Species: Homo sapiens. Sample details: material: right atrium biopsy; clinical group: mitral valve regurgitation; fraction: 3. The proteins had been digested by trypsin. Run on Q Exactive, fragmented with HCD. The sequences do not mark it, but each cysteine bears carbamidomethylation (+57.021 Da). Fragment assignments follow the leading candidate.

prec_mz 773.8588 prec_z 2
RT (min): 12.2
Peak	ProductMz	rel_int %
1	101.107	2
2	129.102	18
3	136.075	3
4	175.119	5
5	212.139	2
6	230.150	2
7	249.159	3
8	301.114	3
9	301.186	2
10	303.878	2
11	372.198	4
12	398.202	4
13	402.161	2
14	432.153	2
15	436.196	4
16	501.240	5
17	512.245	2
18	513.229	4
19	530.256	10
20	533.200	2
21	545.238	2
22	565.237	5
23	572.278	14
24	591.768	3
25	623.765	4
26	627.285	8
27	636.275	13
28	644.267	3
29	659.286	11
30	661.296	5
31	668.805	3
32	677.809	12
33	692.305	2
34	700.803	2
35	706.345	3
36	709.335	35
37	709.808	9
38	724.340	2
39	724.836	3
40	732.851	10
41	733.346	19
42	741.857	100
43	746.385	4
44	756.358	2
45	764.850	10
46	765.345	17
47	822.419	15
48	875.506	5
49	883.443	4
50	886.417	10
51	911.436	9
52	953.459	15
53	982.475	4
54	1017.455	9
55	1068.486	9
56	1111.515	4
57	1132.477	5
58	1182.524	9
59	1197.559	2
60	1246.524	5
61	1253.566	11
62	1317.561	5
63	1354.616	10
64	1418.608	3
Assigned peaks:
175.119 → y1
436.196 → y3
565.237 → y4
636.275 → y5
886.417 → y7
1017.455 → y8
1132.477 → y9
1246.524 → y10
623.765 → y10++
1317.561 → y11
659.286 → y11++
1418.608 → y12
709.808 → y12++
230.150 → b2
301.186 → b3
530.256 → b5
661.296 → b6
911.436 → b8
982.475 → b9
1111.515 → b10
372.198 → y3-CH4SO
501.240 → y4-CH4SO
572.278 → y5-CH4SO
709.335 → y6-CH4SO
822.419 → y7-CH4SO
953.459 → y8-CH4SO
1068.486 → y9-CH4SO
1182.524 → y10-CH4SO
591.768 → y10-CH4SO++
1253.566 → y11-CH4SO
627.285 → y11-CH4SO++
1354.616 → y12-CH4SO
677.809 → y12-CH4SO++
700.803 → y12-H2O++
212.139 → b2-H2O
398.202 → b4-NH3
512.245 → b5-H2O
513.229 → b5-NH3
644.267 → b6-NH3
101.107 → a1
883.443 → a8
741.857 → p-CH4SO++
764.850 → p-H2O++
765.345 → p-NH3++
301.114 → internal AND
402.161 → internal TAND
432.153 → internal ANDM
Peptide matches:
* KTANDMIHAENM(ox)R [almost certain, 99%]
Formula: C61H103N21O22S2
Calculated mass: 1545.7028 Da
Bonds covered: 10 of 12
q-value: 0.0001
From protein: Moesin (MSN, P26038)
Protein positions: 538-550
Protein's organism: Homo sapiens